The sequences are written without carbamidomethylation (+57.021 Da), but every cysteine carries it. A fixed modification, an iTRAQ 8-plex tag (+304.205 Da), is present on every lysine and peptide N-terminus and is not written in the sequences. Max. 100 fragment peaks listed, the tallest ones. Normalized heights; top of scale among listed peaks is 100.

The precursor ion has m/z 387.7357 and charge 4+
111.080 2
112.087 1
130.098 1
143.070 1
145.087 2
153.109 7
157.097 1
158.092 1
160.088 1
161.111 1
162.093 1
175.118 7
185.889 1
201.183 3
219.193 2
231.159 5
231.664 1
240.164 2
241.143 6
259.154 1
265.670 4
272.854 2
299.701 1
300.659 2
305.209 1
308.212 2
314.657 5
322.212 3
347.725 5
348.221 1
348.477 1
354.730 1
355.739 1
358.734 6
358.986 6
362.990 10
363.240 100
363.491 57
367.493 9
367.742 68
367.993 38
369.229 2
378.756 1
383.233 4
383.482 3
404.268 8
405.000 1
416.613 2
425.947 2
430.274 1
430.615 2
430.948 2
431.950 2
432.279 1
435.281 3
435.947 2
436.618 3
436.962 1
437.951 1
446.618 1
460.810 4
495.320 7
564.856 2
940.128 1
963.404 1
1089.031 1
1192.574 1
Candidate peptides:
1. RS(ph)LISKR | 99%
Modifications: phosphorylation on S2; Precursor mass error: -2.1 ppm; Intensity explained: 50%; Taxon: Phaeodactylum tricornutum; Observed mass: 1546.914 Da; Order taken from the database: S5-K6
Peak labels: 363.240 -> p-H3PO4^4+; 363.491 -> p-H3PO4^4+ isotope; 404.268 -> y4^2+; 175.118 -> y1; 495.320 -> y6-H3PO4^2+; 231.159 -> b1^2+; 314.657 -> b2^2+; 347.725 -> y3^2+; 460.810 -> y5^2+; 383.233 -> p-H2O^4+; 265.670 -> b2-H3PO4^2+; 322.212 -> b3-H3PO4^2+; 383.482 -> p-H2O^4+ isotope; 378.756 -> b4-H3PO4^2+; 158.092 -> y1-NH3; 112.087 -> immonium R-NH3; 305.209 -> whole tag

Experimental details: Organism of origin: Phaeodactylum tricornutum. The proteins were cleaved with trypsin. Run on LTQ Orbitrap Velos.